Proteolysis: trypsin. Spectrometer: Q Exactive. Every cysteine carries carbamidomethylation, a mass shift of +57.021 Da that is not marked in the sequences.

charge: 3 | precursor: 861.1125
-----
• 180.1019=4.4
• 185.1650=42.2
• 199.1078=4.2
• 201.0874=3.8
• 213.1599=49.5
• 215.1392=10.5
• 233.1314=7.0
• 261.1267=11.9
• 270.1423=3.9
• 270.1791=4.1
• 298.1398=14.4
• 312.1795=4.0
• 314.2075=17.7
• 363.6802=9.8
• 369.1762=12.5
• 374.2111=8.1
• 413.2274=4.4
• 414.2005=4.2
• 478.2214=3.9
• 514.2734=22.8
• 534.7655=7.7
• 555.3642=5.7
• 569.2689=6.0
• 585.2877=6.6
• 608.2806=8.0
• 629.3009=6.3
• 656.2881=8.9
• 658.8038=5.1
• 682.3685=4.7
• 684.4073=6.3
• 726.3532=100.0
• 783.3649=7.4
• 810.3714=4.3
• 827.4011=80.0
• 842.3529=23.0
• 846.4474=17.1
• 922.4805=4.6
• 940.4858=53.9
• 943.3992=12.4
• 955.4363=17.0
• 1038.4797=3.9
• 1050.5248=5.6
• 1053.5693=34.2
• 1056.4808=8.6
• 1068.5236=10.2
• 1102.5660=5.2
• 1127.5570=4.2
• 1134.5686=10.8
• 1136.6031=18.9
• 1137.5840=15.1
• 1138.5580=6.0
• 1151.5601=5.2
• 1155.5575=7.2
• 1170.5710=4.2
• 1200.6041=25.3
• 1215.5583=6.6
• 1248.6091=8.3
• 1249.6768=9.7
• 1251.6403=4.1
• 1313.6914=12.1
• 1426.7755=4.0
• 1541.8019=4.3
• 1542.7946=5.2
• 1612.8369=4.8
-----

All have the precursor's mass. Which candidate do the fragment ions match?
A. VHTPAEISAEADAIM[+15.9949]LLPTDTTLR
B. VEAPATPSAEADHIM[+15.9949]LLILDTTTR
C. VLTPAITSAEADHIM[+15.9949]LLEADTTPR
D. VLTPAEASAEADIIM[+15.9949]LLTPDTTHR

D.

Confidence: 99%
Peak identities: 312.18 is y2, 413.23 is y3, 514.27 is y4, 629.30 is y5, 726.35 is y6, 363.68 is y6^2+, 827.40 is y7, 414.20 is y7^2+, 940.49 is y8, 1053.57 is y9, 1200.60 is y10, 1313.69 is y11, 1426.78 is y12, 1541.80 is y13, 1612.84 is y14, 1050.52 is y19^2+, 1134.57 is y21^2+, 213.16 is b2, 314.21 is b3, 1155.56 is b12, 810.37 is y7-17, 922.48 is y8-18, 1136.60 is y10-64, 1102.57 is y21-64^2+, 185.17 is a2, 1127.56 is a12, 199.11 is internal TP, 201.09 is internal AE, 215.14 is internal LT, 233.13 is internal IM[+15.9949]-28, 261.13 is internal IM[+15.9949], 298.14 is internal PAE, 369.18 is internal PAEA, 374.21 is internal IIM[+15.9949], 1542.79 is y13 isotope